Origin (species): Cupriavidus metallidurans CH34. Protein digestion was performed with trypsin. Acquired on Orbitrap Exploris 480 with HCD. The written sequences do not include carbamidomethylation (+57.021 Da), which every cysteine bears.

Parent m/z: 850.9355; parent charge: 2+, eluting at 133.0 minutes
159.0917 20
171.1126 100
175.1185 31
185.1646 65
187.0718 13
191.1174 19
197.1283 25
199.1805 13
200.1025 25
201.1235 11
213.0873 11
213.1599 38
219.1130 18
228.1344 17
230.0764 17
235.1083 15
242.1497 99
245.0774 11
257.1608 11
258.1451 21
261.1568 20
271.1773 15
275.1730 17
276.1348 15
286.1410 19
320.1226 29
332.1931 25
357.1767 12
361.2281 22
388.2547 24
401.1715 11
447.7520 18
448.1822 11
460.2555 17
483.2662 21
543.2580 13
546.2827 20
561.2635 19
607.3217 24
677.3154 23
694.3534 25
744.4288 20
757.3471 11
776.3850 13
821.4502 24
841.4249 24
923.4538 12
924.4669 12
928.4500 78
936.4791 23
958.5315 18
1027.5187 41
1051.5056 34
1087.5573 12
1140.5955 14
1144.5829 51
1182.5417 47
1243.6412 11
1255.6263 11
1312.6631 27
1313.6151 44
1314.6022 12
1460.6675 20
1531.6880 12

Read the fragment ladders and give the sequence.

Given a precursor m/z of 850.9355 and a charge of 2+, the neutral mass equals 1699.856 Da.

Starting from water plus a proton (19.018), the y series reads from the C-terminus:
y2 261.1568: +242.1390 = possibly E + L/I, or K + N (order not shown)
y3 332.1931: +71.0363 = A
y4 460.2555: +128.0624 = Q
y5 607.3217: +147.0662 = F
y6 694.3534: +87.0317 = S
y7 841.4249: +147.0715 = F
y8 928.4500: +87.0251 = S
y9 1027.5187: +99.0687 = V
y10 1140.5955: +113.0768 = L/I
y11 1255.6263: +115.0308 = D
y12 1312.6631: +57.0368 = G
Mass difference, last y ion to MH+: 388.20 = an unread stretch

b series, N-terminal end first, starting from the mass of a proton (1.007):
b2 171.1126: +170.1053 = possibly A + V, or G + L/I (order not shown)
b3 242.1497: +71.0371 = A
b? 561.2635: +319.1138 = an unread stretch

Given the precursor mass, the b ion at 242.1497 and the y ion at 1312.6631 break bonds that are 147.06 apart: F

These steps get as far as <170.1053>AFGDLVSFSFQA<242.1390>, leaving the gaps open. Any L could be I.

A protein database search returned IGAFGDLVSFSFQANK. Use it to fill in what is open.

IG weighs 170.106, for the gap of 170.1053.
NK weighs 242.138, for the gap of 242.1390.
Its calculated mass is 1699.857 Da, and the precursor gives 1699.856.

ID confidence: confident
Fragment annotation: 261.1568: y2+, 332.1931: y3+, 460.2555: y4+, 607.3217: y5+, 694.3534: y6+, 841.4249: y7+, 928.4500: y8+, 1027.5187: y9+, 1140.5955: y10+, 1255.6263: y11+, 1312.6631: y12+, 171.1126: b2+, 242.1497: b3+, 561.2635: b6+, 677.3154: y6-NH3+, 543.2580: b6-H2O+, 276.1348: int(GAF), 286.1410: int(GDL), 320.1226: int(FGD)